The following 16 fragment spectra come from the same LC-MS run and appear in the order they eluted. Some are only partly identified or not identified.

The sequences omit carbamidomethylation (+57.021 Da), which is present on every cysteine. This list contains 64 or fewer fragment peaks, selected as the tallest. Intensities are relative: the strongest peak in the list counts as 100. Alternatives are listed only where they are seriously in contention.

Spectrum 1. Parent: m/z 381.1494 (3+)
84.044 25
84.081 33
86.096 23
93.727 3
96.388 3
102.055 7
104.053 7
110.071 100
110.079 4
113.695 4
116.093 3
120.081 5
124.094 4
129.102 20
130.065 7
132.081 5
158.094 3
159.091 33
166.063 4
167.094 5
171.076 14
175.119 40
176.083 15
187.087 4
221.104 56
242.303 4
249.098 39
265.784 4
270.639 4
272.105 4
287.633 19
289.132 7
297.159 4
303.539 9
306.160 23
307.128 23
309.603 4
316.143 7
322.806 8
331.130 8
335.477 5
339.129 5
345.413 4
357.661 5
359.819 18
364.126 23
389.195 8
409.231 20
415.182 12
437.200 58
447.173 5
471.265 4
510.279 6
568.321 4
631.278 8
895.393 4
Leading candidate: [-17.0265]-QHDM[+15.9949]GHMMR
Confidence: confident, 99%
PTMs: cyclisation to pyroglutamate on the N-terminus and oxidation on M4; Bonds covered: 7 of 8; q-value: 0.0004; Order taken from the database: Q1-H2
Annotated peaks: 110.071: imm. H; 437.200: y_3; 221.104: a_2; 175.119: y_1; 249.098: b_2; 84.044: a_1; 364.126: b_3; 306.160: y_2; 287.633: y_4 2+; 359.819: prec-CH4SO 3+; 631.278: y_5; 316.143: y_5 2+; 289.132: y_2-NH3; 104.053: imm. M; 447.173: y_7 2+; 158.094: y_1-NH3

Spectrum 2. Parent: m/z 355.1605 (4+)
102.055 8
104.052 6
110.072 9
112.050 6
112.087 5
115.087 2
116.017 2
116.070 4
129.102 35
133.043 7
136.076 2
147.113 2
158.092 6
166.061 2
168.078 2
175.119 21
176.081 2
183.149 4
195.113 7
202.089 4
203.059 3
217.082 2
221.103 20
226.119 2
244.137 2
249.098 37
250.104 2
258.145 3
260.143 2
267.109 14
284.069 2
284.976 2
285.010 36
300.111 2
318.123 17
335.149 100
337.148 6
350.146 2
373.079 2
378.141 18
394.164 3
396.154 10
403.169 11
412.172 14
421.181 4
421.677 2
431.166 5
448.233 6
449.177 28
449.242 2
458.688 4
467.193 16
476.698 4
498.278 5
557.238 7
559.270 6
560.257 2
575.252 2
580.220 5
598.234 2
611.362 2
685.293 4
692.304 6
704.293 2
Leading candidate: EHEAMKDELCR
Confidence: confident, 99%
PTMs: only the fixed ones; Bonds covered: 9 of 10; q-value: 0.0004; Order taken from the database: E1-H2
Annotated peaks: 335.149: y_2; 249.098: b_2-H2O; 449.177: b_4-H2O; 175.119: y_1; 378.141: b_3-H2O; 318.123: y_2-NH3; 467.193: b_4; 412.172: b_7-H2O 2+; 267.109: b_2; 396.154: b_3; 110.072: imm. H; 102.055: a_1; 133.043: imm. C(cam); 104.052: imm. M; 559.270: y_4-H2O; 158.092: y_1-NH3; 448.233: y_3; 692.304: y_5; 580.220: b_5-H2O; 112.087: imm. R-NH3; 421.181: b_7 2+; 476.698: b_8-H2O 2+; 598.234: b_5; 560.257: y_4-NH3; 260.143: internal MK; 168.078: y_2 2+

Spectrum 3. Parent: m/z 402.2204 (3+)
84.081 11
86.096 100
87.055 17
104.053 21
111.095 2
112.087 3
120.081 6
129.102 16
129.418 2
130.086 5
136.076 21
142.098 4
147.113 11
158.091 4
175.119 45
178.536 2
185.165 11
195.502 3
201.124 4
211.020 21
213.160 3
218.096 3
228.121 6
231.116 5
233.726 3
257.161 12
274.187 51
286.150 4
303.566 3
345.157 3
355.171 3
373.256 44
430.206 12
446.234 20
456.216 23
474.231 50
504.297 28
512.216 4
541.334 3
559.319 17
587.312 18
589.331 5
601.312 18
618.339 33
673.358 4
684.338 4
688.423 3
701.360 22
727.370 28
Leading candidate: RESTLNMVVR
Confidence: confident, 99%
PTMs: none; Bonds covered: 7 of 9; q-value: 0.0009; Order taken from the database: R1-E2, S3-T4
Annotated peaks: 86.096: imm. L/I; 274.187: y_2; 474.231: b_4; 175.119: y_1; 373.256: y_3; 618.339: y_5; 504.297: y_4; 456.216: b_4-H2O; 701.360: b_6; 104.053: imm. M; 446.234: a_4; 601.312: y_5-NH3; 587.312: b_5; 559.319: a_5; 87.055: imm. N; 257.161: y_2-NH3; 231.116: internal MV; 286.150: b_2; 158.091: y_1-NH3; 684.338: b_6-NH3; 355.171: b_3-H2O; 345.157: internal NMV; 112.087: imm. R-NH3

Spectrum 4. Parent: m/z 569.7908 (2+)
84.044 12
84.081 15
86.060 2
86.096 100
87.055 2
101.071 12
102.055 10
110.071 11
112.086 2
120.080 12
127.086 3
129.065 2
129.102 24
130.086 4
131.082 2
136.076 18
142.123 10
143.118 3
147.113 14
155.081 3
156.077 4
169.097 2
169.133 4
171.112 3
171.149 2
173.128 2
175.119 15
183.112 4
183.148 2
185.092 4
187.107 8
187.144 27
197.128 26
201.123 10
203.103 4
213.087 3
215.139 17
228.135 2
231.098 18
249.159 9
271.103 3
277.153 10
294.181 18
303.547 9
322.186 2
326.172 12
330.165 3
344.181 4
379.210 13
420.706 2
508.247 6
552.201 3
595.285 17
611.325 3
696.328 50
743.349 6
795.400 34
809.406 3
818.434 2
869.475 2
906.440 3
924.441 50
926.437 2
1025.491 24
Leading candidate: ITEVTSEGFR
Confidence: confident, 99%
PTMs: none; Bonds covered: 9 of 9; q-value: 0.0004; Order taken from the database: none
Annotated peaks: 86.096: imm. L/I; 924.441: y_8; 696.328: y_6; 795.400: y_7; 187.144: a_2; 197.128: b_2-H2O; 1025.491: y_9; 231.098: internal TE; 595.285: y_5; 215.139: b_2; 175.119: y_1; 379.210: y_3; 326.172: b_3-H2O; 84.044: imm. E-H2O; 120.080: imm. F; 102.055: imm. E; 201.123: internal VT; 508.247: y_4; 183.112: internal VT-H2O; 203.103: internal TE-CO; 344.181: b_3; 330.165: internal TEV; 906.440: y_8-H2O; 213.087: internal TE-H2O; 112.086: imm. R-NH3; 173.128: internal VT-CO; 322.186: y_2

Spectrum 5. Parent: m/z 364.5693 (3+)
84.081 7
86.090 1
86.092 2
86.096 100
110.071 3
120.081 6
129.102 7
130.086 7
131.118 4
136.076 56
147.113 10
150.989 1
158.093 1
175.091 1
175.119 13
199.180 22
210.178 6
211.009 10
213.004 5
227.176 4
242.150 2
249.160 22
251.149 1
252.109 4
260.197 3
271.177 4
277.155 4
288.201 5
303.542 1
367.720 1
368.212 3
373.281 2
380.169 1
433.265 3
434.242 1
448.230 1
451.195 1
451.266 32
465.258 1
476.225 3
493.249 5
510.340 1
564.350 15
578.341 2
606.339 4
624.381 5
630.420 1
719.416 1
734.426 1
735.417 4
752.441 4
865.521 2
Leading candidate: LILQNHILK
Confidence: confident, 99%
PTMs: none; Bonds covered: 7 of 8; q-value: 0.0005; Order taken from the database: none
Annotated peaks: 86.096: imm. L/I; 199.180: a_2; 564.350: b_5-H2O; 147.113: y_1; 84.081: imm. K-NH3; 129.102: y_1-H2O; 130.086: y_1-NH3; 624.381: y_5; 493.249: internal LQNH; 752.441: y_6; 227.176: b_2; 735.417: y_6-NH3; 252.109: internal NH; 260.197: y_2; 110.071: imm. H; 368.212: y_6-NH3 2+; 433.265: y_7 2+; 242.150: internal LQ; 865.521: y_7; 373.281: y_3; 380.169: internal QNH; 719.416: b_6; 510.340: y_4; 251.149: internal HI

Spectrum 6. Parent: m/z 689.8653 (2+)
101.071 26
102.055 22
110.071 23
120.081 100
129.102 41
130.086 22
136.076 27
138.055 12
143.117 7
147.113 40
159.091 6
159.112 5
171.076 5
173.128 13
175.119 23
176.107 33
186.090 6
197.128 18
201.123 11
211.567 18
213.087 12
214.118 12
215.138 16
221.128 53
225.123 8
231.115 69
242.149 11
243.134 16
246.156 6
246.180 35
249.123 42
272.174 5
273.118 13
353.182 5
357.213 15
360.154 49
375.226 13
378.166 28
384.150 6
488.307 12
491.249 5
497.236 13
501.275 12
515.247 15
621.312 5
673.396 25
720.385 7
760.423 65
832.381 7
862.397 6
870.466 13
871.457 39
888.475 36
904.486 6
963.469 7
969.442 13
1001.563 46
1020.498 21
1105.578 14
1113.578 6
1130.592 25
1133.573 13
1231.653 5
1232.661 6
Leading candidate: FTELQSGQLEVK
Confidence: confident, 99%
PTMs: none; Bonds covered: 10 of 11; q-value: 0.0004; Order taken from the database: G7-Q8
Annotated peaks: 120.081: imm. F; 231.115: b_2-H2O; 760.423: y_7; 221.128: a_2; 360.154: b_3-H2O; 1001.563: y_9; 249.123: b_2; 129.102: y_1-H2O; 147.113: y_1; 871.457: y_8-NH3; 888.475: y_8; 246.180: y_2; 378.166: b_3; 101.071: imm. Q; 673.396: y_6; 1130.592: y_10; 130.086: y_1-NH3; 102.055: imm. E; 243.134: internal EL; 215.138: internal EL-CO; 357.213: y_3-H2O; 273.118: internal QSG; 375.226: y_3; 870.466: y_8-H2O; 488.307: y_4; 242.149: internal LQ; 225.123: internal EL-H2O; 1232.661: y_11 isotope; 1113.578: y_10-NH3; 491.249: b_4; 1231.653: y_11

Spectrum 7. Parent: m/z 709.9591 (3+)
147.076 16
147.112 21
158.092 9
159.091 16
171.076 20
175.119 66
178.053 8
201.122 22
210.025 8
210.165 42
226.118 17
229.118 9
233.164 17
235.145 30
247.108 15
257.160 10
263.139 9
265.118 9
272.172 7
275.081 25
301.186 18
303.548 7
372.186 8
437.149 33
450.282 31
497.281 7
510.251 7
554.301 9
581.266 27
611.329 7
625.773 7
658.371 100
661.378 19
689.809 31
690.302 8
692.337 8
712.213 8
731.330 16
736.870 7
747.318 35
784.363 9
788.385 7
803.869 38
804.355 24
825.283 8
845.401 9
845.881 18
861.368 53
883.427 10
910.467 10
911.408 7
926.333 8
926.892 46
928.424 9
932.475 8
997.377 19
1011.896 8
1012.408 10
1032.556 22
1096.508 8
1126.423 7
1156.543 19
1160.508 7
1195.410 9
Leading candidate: unassigned

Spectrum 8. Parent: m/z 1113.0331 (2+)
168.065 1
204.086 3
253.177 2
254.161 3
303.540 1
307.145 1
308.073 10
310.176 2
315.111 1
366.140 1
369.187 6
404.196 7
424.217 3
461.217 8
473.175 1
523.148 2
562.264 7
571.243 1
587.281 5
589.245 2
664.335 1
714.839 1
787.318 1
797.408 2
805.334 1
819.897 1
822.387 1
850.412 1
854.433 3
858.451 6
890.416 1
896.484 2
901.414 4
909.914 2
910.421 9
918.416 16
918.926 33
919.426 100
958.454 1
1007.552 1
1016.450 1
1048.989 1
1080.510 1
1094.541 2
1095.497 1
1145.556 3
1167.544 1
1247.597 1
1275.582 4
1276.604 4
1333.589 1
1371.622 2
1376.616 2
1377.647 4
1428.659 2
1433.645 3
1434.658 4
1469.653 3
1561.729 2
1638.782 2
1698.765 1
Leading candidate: KPDVSHGEMVSGFGPIYNYK
Confidence: probable, 90%
PTMs: none; Bonds covered: 11 of 19; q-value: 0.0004; Order taken from the database: P2-S5, G7-E8, M9-V10, G12-F13, P15-I16, Y19-K20
Annotated peaks: 587.281: y_4; 424.217: y_3; 1145.556: y_10; 854.433: y_7; 797.408: y_6; 1428.659: b_14; 1561.729: y_14; 1371.622: b_13; 1638.782: b_16; 310.176: y_2; 664.335: b_6; 850.412: b_8; 714.839: b_14 2+; 1698.765: y_15; 1167.544: b_11; 1048.989: y_19 2+; 1080.510: b_10; 819.897: b_16 2+; 958.454: b_18 2+

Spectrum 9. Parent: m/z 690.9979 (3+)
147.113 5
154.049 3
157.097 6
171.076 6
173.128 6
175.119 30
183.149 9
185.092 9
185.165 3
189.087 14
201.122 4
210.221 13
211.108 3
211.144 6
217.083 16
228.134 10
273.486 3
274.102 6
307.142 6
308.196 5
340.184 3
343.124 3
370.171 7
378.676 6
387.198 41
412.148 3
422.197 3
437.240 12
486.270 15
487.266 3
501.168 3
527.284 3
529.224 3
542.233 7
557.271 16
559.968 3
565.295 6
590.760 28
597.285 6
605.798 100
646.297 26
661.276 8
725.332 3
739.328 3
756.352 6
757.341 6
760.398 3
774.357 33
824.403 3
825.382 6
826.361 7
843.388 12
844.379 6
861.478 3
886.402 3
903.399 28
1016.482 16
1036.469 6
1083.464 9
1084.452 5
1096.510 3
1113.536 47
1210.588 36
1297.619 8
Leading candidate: SEGSSVNLSPPLEQCVPDR
Confidence: confident, 99%
PTMs: only the fixed ones; Bonds covered: 13 of 18; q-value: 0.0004; Order taken from the database: S1-E2, S4-N7, P17-D18
Annotated peaks: 605.798: y_10 2+; 1113.536: y_9; 387.198: y_3; 1210.588: y_10; 774.357: b_8; 175.119: y_1; 903.399: y_7; 646.297: y_5; 557.271: y_9 2+; 217.083: b_2; 1016.482: y_8; 486.270: y_4; 189.087: a_2; 437.240: internal PPLE; 843.388: b_9-H2O; 228.134: internal NL; 185.092: internal SP; 183.149: internal PL-CO; 661.276: b_7; 1297.619: b_13; 370.171: y_3-NH3; 157.097: internal SP-CO; 597.285: y_10-NH3 2+; 173.128: internal LS-CO; 211.144: internal PL; 757.341: b_8-NH3; 378.676: y_6-H2O 2+; 565.295: internal PPLEQ; 756.352: b_8-H2O; 274.102: b_3; 308.196: internal PPL; 201.122: internal LS; 340.184: internal PLE; 1096.510: y_9-NH3; 343.124: b_4-H2O; 725.332: internal PPLEQC; 529.224: b_6-H2O

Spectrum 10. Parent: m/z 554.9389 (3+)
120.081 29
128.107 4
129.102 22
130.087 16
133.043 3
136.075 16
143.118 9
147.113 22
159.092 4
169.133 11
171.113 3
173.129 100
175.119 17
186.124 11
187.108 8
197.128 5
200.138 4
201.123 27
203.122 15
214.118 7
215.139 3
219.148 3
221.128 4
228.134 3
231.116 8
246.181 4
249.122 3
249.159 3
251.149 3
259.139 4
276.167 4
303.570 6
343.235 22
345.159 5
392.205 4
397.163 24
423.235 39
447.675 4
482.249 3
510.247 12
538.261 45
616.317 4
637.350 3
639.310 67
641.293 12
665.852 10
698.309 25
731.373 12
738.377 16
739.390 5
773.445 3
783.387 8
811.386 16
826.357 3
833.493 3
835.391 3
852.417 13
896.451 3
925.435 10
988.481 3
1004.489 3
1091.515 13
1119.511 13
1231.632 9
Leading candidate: VCHLMGINVTDFTR
Confidence: confident, 99%
PTMs: only the fixed ones; Bonds covered: 11 of 13; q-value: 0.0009; Order taken from the database: V1-H3
Annotated peaks: 173.129: internal VT-CO; 639.310: y_5; 538.261: y_4; 423.235: y_3; 120.081: imm. F; 201.123: internal VT; 698.309: b_6; 397.163: b_3; 175.119: y_1; 738.377: y_6; 811.386: b_7; 852.417: y_7; 510.247: b_4; 641.293: b_5; 186.124: internal NV-CO; 925.435: b_8; 143.118: internal GI-CO; 214.118: internal NV; 221.128: internal FT-CO; 200.138: internal IN-CO; 276.167: y_2; 259.139: y_2-NH3; 835.391: y_7-NH3; 171.113: internal GI; 133.043: imm. C(cam); 251.149: internal HL; 249.122: internal FT; 228.134: internal IN

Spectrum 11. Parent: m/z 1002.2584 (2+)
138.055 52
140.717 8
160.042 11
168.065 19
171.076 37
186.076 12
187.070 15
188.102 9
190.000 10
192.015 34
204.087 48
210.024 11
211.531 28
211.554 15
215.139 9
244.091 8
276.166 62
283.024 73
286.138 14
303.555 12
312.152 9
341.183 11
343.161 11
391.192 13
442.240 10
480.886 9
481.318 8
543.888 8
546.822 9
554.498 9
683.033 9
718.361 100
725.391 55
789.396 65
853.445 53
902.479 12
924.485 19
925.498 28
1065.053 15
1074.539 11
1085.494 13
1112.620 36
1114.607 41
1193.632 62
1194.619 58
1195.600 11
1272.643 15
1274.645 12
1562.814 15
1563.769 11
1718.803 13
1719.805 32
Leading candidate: unassigned

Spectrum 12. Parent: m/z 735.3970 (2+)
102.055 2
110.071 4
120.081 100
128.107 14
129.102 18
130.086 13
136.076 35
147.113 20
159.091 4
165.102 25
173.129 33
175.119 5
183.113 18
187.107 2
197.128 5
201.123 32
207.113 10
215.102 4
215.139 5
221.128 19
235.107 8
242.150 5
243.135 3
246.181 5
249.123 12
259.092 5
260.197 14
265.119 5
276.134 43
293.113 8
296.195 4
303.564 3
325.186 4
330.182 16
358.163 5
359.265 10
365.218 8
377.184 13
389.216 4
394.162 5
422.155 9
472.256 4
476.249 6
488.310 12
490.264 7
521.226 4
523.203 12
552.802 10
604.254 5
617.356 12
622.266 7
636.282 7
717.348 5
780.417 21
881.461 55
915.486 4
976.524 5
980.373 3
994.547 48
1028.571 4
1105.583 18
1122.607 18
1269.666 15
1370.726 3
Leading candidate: VTFQLTYEEVLK
Confidence: confident, 99%
PTMs: none; Bonds covered: 11 of 11; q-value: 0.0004; Order taken from the database: none
Annotated peaks: 120.081: imm. F; 881.461: y_7; 994.547: y_8; 276.134: internal FQ; 136.076: imm. Y; 173.129: a_2; 201.123: b_2; 780.417: y_6; 147.113: y_1; 221.128: internal TF-CO; 129.102: y_1-H2O; 1105.583: y_9-NH3; 1122.607: y_9; 183.113: b_2-H2O; 330.182: b_3-H2O; 1269.666: y_10; 260.197: y_2; 377.184: internal TFQ; 130.086: y_1-NH3; 249.123: internal TF; 523.203: internal TYEE; 488.310: y_4; 617.356: y_5; 359.265: y_3; 552.802: y_9-H2O 2+; 422.155: internal YEE; 293.113: internal YE; 490.264: internal TFQL; 476.249: b_4; 394.162: internal TYE; 242.150: internal QL; 259.092: internal EE; 215.139: internal LT; 358.163: internal EEV; 976.524: y_8-H2O; 197.128: internal LT-H2O; 265.119: internal TY; 521.226: internal YEEV; 389.216: internal FQL; 1370.726: y_11; 102.055: imm. E

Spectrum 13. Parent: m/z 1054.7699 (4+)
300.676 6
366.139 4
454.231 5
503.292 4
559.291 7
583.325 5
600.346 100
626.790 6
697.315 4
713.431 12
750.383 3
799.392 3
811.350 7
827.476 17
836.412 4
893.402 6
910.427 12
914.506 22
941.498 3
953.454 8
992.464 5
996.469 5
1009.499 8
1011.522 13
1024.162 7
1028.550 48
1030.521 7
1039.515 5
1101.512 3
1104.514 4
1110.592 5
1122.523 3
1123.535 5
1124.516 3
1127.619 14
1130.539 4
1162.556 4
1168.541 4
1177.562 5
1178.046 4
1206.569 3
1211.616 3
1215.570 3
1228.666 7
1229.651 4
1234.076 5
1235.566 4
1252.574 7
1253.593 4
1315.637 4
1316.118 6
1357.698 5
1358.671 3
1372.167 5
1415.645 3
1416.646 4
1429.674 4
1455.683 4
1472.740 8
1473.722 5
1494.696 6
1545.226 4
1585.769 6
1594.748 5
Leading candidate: not identified

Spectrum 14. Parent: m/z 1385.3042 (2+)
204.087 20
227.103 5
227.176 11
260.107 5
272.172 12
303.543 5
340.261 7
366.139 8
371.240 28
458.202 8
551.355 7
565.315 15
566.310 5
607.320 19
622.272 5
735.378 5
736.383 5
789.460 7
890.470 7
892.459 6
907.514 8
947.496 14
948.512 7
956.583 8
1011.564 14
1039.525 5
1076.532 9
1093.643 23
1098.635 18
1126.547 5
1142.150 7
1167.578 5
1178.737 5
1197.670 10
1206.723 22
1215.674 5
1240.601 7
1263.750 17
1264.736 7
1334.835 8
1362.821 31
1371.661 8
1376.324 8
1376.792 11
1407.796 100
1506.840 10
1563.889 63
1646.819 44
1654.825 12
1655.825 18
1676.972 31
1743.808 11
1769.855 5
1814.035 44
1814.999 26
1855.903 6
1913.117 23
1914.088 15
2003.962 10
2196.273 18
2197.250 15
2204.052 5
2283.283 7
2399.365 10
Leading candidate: LLLFSPSVVHLGVPLSVGVQLQDVPR
Confidence: confident, 99%
PTMs: none; Bonds covered: 14 of 25; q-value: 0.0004; Order taken from the database: P6-V8, P14-L15, S16-V17, G18-D23, P25-R26
Annotated peaks: 1407.796: y_13; 1563.889: y_15; 1814.035: y_17; 1362.821: b_13; 1676.972: y_16; 371.240: y_3; 1913.117: y_18; 1093.643: b_10; 1206.723: b_11; 1098.635: y_21 2+; 2196.273: y_21; 1263.750: b_12; 1011.564: y_9; 272.172: y_2; 227.176: b_2; 1376.792: prec-NH3 2+; 1197.670: y_11; 2399.365: b_23; 907.514: y_17 2+; 956.583: b_9; 1142.150: y_22 2+; 340.261: b_3; 2283.283: y_22; 1215.674: y_23 2+; 1178.737: a_11

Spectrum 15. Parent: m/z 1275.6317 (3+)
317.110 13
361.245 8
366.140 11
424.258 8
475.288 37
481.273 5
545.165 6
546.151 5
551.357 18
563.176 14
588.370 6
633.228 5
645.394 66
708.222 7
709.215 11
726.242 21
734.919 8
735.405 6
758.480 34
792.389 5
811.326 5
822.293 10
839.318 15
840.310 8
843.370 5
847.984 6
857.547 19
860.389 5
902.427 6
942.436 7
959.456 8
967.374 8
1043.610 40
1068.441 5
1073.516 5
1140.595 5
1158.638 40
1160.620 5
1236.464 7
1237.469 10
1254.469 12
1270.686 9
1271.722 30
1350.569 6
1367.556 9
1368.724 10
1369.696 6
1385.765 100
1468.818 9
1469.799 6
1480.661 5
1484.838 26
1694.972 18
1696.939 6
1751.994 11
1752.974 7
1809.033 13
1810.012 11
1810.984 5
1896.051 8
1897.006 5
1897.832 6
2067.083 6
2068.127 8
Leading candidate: NSDMDYIQTDAIINYGNSGGPLVNLDGEVIGINTLK as its M+1 isotope
Confidence: probable, 90%
PTMs: none; Bonds covered: 22 of 35; Order taken from the database: N1-D3, M4-D5, D10-I13, N14-N17, P21-L22, G27-E28, T34-K36
Annotated peaks: 1385.765: y_13; 645.394: y_6; 1043.610: y_10; 1158.638: y_11; 475.288: y_4; 758.480: y_7; 1271.722: y_12; 1484.838: y_14; 726.242: b_6; 857.547: y_8; 1694.972: y_16; 839.318: b_7; 563.176: b_5; 317.110: b_3; 1809.033: y_18; 709.215: b_6-NH3; 1751.994: y_17; 1237.469: b_11-NH3; 1368.724: y_13-NH3; 822.293: b_7-NH3; 361.245: y_3; 1896.051: y_19; 424.258: internal PLVN; 967.374: b_8; 708.222: b_6-H2O; 1350.569: b_12-NH3; 545.165: b_5-H2O; 847.984: y_16 2+; 588.370: y_5; 546.151: b_5-NH3; 811.326: a_7; 1068.441: b_9; 1480.661: b_13

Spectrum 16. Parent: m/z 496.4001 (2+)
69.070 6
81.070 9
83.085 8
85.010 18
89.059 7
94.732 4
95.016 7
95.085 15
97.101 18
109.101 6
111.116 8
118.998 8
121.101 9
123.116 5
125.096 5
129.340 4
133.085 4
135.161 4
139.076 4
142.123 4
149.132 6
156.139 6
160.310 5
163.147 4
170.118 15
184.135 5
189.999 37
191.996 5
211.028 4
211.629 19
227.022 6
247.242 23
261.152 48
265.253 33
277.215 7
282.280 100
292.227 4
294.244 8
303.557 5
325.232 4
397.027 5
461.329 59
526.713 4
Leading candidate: no peptide assigned

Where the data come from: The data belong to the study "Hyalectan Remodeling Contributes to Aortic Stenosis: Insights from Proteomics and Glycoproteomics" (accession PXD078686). The sample is from Homo sapiens. Leaflets washed, sequential 0.5 M NaCl then 4 M GuHCl extraction; deglycosylation with PNGase F in H2 18O, reduction, alkylation, trypsin digestion, C18 cleanup; nanoLC-MS/MS data-dependent acquisition on Q Exactive HF. The sample: material: aortic valve leaflet; extract: 4 M guanidine hydrochloride extract (core matrisome), deglycosylated. Proteolysis was carried out with trypsin. Instrument: Q Exactive HF (fragmentation by HCD).